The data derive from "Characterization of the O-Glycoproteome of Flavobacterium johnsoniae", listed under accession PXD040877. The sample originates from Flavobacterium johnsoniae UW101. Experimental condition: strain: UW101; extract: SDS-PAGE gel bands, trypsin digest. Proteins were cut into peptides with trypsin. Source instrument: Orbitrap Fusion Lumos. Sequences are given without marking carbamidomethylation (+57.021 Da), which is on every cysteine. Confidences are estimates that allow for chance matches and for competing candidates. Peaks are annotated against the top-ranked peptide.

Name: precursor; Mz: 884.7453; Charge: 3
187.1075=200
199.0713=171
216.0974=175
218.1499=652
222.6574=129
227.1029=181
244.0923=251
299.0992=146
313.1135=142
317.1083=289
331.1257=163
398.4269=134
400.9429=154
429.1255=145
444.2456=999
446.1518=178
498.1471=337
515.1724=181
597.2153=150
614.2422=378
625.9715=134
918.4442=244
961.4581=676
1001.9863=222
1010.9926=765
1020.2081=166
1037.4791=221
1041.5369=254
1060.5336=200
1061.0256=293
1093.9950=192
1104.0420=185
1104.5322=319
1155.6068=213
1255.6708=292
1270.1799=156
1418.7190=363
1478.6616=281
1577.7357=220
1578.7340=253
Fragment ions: 444.2456 is y4, 1010.9926 is y18 2+, 961.4581 is y17 2+, 218.1499 is y2, 614.2422 is b6-H2O, 1418.7190 is y12, 1255.6708 is y11, 317.1083 is b3, 1041.5369 is y9, 244.0923 is int. NE, 1001.9863 is y18-H2O 2+, 187.1075 is int. SV, 1060.5336 is y19 2+, 1104.0420 is y20 2+, 227.1029 is int. EP, 515.1724 is b5-H2O, 446.1518 is b4, 216.0974 is int. NT, 331.1257 is int. NES, 299.0992 is b3-H2O, 429.1255 is b4-NH3, 313.1135 is int. NES-H2O
Suggested sequence: SDNESVVSNGNMYTIRPNTEPEAK (prob. 90%)
PTMs: none; Chemical formula: C109H174N32O43S; Theoretical neutral mass: 2651.2133 Da; Precursor mass error: +0.3 ppm; Explained intensity: 65%; Bonds covered: 10 of 23; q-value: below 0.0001; From protein: YD repeat protein (Fjoh_2667, A5FDH9); Location: 547-570; Precursor neutral mass: 2651.214 Da; Order not fixed by the main ion series: S1-N3, S8-M12, T14-I15, R16-E20, P21-E22, A23-K24